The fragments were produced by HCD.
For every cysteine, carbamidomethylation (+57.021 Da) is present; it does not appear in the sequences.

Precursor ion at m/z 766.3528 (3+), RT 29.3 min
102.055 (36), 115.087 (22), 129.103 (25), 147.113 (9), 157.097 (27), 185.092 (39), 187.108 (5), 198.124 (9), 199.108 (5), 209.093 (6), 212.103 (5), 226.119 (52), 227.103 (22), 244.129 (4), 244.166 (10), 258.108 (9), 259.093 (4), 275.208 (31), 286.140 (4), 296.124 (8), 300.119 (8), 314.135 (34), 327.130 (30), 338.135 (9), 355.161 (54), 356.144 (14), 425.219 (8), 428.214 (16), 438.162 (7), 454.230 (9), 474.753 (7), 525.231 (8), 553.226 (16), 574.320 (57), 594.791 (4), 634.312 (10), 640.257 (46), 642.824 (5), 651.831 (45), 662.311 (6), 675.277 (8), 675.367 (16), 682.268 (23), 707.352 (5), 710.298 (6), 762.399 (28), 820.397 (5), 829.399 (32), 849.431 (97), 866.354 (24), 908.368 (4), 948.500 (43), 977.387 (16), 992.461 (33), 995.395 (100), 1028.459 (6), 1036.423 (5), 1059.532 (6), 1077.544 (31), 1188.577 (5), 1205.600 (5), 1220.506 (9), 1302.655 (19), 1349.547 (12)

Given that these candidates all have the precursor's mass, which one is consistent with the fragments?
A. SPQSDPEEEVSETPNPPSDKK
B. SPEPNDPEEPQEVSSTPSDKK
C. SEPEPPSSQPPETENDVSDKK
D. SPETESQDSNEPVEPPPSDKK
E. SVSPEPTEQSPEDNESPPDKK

SPEPNDPEEPQEVSSTPSDKK (B).

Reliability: 98%
Ions assigned: {"147.113": "y1 +K", "275.208": "y2 +K", "574.320": "y5 +PSD", "675.367": "y6 +T", "762.399": "y7 +S", "849.431": "y8 +S", "425.219": "y8 2+", "948.500": "y9 +V", "474.753": "y9 2+", "1077.544": "y10 +E", "1205.600": "y11 +Q", "1302.655": "y12 +P", "651.831": "y12 2+", "829.399": "y15 2+ +PEE", "992.461": "y18 2+ +PND", "185.092": "b2 +SP", "314.135": "b3 +E", "525.231": "b5 +PN", "640.257": "b6 +D", "866.354": "b8 +PE", "995.395": "b9 +E", "1220.506": "b11 +PQ", "1349.547": "b12 +E", "129.103": "y1-H2O", "187.108": "y3-NH3 2+", "1059.532": "y10-H2O", "1188.577": "y11-NH3", "594.791": "y11-NH3 2+", "642.824": "y12-H2O 2+", "707.352": "y13-H2O 2+", "820.397": "y15-H2O 2+", "296.124": "b3-H2O", "977.387": "b9-H2O", "157.097": "a2", "286.140": "a3", "198.124": "internal PQ-CO", "199.108": "internal TP", "209.093": "internal PE-H2O", "212.103": "internal PN", "226.119": "internal PQ", "227.103": "internal PE", "244.129": "internal DK", "258.108": "internal QE", "259.093": "internal EE", "300.119": "internal PSD", "327.130": "internal PND", "338.135": "internal PEE-H2O", "355.161": "internal EPQ", "356.144": "internal PEE", "428.214": "internal PSDK", "454.230": "internal PQEV", "553.226": "internal PEPND", "682.268": "internal PNDPEE", "710.298": "internal PEEPQE", "102.055": "Imm-E"}